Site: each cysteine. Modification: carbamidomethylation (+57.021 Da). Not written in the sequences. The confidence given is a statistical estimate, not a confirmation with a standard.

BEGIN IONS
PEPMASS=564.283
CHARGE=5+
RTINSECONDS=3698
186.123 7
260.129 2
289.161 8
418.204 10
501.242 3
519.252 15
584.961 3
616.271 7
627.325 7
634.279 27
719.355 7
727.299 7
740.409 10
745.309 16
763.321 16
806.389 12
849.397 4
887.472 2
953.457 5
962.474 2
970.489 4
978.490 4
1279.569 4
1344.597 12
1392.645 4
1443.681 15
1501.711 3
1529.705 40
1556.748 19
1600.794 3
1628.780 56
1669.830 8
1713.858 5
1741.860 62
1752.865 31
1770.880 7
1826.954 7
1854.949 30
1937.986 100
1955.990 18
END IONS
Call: GKPNWEHLSDDLHVLITVEDTENR
ID confidence: 99%
Other contenders: -
Modified residues: none | Share of listed intensity explained: 77% | Bond coverage: 15 of 23 | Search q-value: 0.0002 | Observed mass: 2816.379 Da | Order taken from the database: G1-K2, P3-H7, S9-D11, N23-R24
Peak labels: b2 (186.123), y4++ (260.129), y2 (289.161), y3 (418.204), y4-H2O (501.242), y4 (519.252), y5-H2O (616.271), y5 (634.279), y6-H2O (745.309), y6 (763.321), b14-NH3++ (806.389), b7 (849.397), b8 (962.474), b17++ (978.490), b11 (1279.569), b12 (1392.645), a13 (1501.711), b13 (1529.705), b14 (1628.780), a15 (1713.858), b15 (1741.860), a16 (1826.954), b16 (1854.949), b17-H2O (1937.986), b17 (1955.990)
Apparently also in the isolation window: THGFLALFSGDTGEIK [z=3] - b6 (627.325), y7 (719.355), b7 (740.409), b8 (887.472), y9 (953.457)

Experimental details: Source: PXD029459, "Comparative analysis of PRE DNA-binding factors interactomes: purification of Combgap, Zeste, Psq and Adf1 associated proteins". The biological source of the sample is Drosophila melanogaster. Sample conditions: strain: S2 cells; material: nuclear extract; extract: immunoprecipitation eluate. Digestion was done with trypsin. MS used: Orbitrap Fusion Lumos.